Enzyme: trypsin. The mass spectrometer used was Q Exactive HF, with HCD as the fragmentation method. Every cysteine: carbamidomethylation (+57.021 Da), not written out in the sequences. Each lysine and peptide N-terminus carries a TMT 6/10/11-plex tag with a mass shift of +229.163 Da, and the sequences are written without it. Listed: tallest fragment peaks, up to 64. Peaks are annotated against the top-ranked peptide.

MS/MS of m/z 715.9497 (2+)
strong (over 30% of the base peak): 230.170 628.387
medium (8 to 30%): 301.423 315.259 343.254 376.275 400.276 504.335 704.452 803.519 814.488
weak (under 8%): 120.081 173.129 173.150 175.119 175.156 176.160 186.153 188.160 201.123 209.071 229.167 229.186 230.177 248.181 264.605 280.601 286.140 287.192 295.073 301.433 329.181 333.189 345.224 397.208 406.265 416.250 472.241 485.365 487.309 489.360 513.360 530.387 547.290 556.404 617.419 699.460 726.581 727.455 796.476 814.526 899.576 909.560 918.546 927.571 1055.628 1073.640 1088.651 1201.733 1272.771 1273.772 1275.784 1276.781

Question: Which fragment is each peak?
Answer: 376.28 y1 +K, 504.34 y2 +Q, 617.42 y3 +L, 704.45 y4 +S, 803.52 y5 +V, 918.55 y6 +D, 1088.65 y8 +GL, 343.25 b1 +L, 400.28 b2 +G, 513.36 b3 +L, 628.39 b4 +D, 727.46 b5 +V, 814.49 b6 +S, 927.57 b7 +L, 1055.63 b8 +Q, 487.31 y2-17, 796.48 b6-18, 909.56 b7-18, 315.26 a1, 485.37 a3, 699.46 a5, 899.58 a7, 173.13 int. SL-28, 201.12 int. SL, 286.14 int. GLD, 329.18 int. SLQ, 230.17 intact tag

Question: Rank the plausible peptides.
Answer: {"LGLDVSLQK": "90%"}

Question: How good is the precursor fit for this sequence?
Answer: The theoretical m/z is 715.9528, which gives an error of -4.3 ppm.

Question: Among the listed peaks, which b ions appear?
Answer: b1, b2, b3, b4, b5, b6, b7 and b8.